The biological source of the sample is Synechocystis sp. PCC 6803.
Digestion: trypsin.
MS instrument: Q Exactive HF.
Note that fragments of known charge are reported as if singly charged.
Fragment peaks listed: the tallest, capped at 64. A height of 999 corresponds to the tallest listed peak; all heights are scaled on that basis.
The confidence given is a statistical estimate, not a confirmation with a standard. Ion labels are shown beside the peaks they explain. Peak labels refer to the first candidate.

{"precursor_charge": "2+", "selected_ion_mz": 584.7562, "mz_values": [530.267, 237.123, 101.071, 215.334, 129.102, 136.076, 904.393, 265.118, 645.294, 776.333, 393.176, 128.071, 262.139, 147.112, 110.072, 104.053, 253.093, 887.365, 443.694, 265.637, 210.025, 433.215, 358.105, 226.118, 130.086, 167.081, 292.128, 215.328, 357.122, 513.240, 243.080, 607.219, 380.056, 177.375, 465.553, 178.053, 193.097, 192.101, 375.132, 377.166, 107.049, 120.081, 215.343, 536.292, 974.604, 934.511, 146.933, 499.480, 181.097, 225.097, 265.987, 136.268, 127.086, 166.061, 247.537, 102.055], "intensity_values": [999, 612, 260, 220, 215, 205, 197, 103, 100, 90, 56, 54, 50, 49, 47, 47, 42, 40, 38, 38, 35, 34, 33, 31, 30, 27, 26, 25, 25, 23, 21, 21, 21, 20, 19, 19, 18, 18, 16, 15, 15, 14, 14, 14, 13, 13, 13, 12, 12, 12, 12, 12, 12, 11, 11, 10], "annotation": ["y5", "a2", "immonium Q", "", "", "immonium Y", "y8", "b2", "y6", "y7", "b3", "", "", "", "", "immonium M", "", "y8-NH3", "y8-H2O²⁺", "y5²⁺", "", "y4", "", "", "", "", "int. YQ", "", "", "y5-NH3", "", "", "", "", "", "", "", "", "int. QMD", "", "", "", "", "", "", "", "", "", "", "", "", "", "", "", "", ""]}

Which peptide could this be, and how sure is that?
TYQMDPGNSR - confident

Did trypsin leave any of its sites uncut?
No missed cleavages.